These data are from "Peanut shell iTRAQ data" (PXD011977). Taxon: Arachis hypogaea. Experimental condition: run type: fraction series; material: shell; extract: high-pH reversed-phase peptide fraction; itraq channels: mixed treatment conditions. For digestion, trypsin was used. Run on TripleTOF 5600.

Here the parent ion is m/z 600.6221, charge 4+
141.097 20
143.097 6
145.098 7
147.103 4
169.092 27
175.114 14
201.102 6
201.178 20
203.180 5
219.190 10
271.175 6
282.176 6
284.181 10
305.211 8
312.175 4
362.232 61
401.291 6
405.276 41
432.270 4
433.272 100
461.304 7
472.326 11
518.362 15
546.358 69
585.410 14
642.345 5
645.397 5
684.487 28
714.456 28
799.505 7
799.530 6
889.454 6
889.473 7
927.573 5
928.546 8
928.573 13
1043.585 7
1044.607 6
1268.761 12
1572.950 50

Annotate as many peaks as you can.
b2: 433.272
b3: 546.358
b1: 362.232
y11: 1572.950
a2: 405.276
b5: 714.456
y6: 684.487
a3: 518.362
y5: 585.410
y4: 472.326
y8: 928.546
y9: 1043.585
y7: 799.505
y3: 401.291
y2-NH3: 271.175

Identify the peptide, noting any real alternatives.
(itraq8)-GAIPALPK(itraq8)DEDVLALIR, probability 0.99